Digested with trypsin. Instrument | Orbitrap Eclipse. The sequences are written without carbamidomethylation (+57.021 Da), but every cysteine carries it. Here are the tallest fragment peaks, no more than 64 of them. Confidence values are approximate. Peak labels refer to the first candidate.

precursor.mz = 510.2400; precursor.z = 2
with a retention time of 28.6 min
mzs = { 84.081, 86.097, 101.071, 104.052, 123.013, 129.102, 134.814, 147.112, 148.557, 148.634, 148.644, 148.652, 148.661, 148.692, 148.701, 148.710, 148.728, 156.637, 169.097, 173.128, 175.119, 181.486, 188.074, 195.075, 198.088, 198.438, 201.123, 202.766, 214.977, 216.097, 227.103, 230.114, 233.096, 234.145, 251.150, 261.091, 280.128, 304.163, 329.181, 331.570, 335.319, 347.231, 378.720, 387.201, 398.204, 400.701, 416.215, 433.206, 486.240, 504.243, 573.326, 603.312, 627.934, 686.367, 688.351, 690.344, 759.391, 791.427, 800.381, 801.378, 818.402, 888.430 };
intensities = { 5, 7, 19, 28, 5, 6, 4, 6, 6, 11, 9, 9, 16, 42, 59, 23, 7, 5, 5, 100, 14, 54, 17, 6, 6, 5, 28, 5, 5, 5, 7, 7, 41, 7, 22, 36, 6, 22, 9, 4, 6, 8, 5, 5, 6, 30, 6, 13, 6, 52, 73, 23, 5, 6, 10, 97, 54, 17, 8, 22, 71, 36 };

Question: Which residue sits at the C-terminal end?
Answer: It is lysine (K).

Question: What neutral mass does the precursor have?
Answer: The expression (m/z − 1.00728) × 2 evaluates to 1018.465 Da.

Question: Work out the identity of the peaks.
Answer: y1 +K = 147.112, y2 +S = 234.145, y3 +L = 347.231, y5 +PE = 573.326, y6 +D = 688.351, y7 +A = 759.391, y8 +E = 888.430, b2 +ME = 261.091, y1-H2O = 129.102, a2 = 233.096, immonium K-NH3 = 84.081, immonium L/I = 86.097, immonium M = 104.052

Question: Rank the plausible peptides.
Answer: MEADPELSK
Reliability: 99%
Further peaks fit a co-eluting peptide: SLQSVAEER (2+, m/z 509.76): y1 = 175.119, b2 = 201.123, y2 = 304.163, b3 = 329.181, b4 = 416.215, y3 = 433.206, y4 = 504.243, y5 = 603.312, y6 = 690.344, y7 = 818.402